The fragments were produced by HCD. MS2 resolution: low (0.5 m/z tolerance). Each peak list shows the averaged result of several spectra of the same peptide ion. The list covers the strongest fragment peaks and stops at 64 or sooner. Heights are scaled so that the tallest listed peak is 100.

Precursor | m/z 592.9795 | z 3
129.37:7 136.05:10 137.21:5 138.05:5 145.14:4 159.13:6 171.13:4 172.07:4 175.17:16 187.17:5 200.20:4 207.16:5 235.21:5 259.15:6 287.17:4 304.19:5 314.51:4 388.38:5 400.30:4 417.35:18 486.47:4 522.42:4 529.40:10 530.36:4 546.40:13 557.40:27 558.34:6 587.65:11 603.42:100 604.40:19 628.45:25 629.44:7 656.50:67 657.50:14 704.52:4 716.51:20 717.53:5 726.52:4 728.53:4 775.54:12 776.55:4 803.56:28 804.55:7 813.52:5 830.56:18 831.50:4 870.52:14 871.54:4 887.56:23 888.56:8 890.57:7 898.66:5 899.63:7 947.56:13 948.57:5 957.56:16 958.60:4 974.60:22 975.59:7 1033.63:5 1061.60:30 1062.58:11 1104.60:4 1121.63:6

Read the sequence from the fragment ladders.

Precursor at m/z 592.9795 and 3+, hence neutral mass 1775.917 Da.

Starting from water plus a proton (19.018), the y series reads from the C-terminus:
y1 175.17: +156.15 = R
y2 304.19: +129.02 = E
y3 417.35: +113.16 = L/I
y4 546.40: +129.05 = E
y5 603.42: +57.02 = G
y6 716.51: +113.09 = L/I
y7 830.56: +114.05 = N
y8 887.56: +57.00 = G
y9 974.60: +87.04 = S
y10 1121.63: +147.03 = F
Delta mass, final y ion to intact peptide (MH+): 655.29 = a stretch that the mass alone does not identify

b ladder, read from the N-terminal end, beginning with a proton (1.007):
b 486.47: +485.46 = a stretch that the mass alone does not identify
b 557.40: +70.93 = A
b 656.50: +99.10 = V
b 803.56: +147.06 = F
b 890.57: +87.01 = S
b 947.56: +56.99 = G
b 1061.60: +114.04 = N

These singly charged ions give only part of the sequence: {485.46}AVFSGNLGELER. Leu and Ile weigh the same, so both are written L.

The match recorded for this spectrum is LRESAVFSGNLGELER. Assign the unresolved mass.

485.46 Da is LRES, whose residues add up to 485.260.
Whole peptide: calculated 1775.917 Da, measured 1775.917.

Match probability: 0.99
Fragment ions: y5 = 603.42 | b6 = 656.50 | b10 = 1061.60 | b7 = 803.56 | b5 = 557.40 | a6 = 628.45 | y8 = 887.56 | y9 = 974.60 | y6 = 716.51 | y5 isotope = 604.40 | y3 = 417.35 | y7 = 830.56 | y9-NH3 = 957.56 | y1 = 175.17 | b6 isotope = 657.50 | y8-NH3 = 870.52 | b9 = 947.56 | y4 = 546.40 | a7 = 775.54 | b10 isotope = 1062.58 | y4-NH3 or a5 = 529.40 | b2^2 = 136.05 | y8 isotope = 888.56 | y9 isotope = 975.59 | b7 isotope = 804.55 | b8 = 890.57 | b5 isotope = 558.34 | y10 = 1121.63 | y7-NH3 = 813.52 | b9 isotope = 948.57 | y6 isotope = 717.53 | y2 = 304.19 | y9-NH3 isotope = 958.60 | y8-NH3 isotope = 871.54 | y7 isotope = 831.50 | y10-NH3 = 1104.60 | y3-NH3 = 400.30 | b14-H2O^2 = 728.53 | b4 = 486.47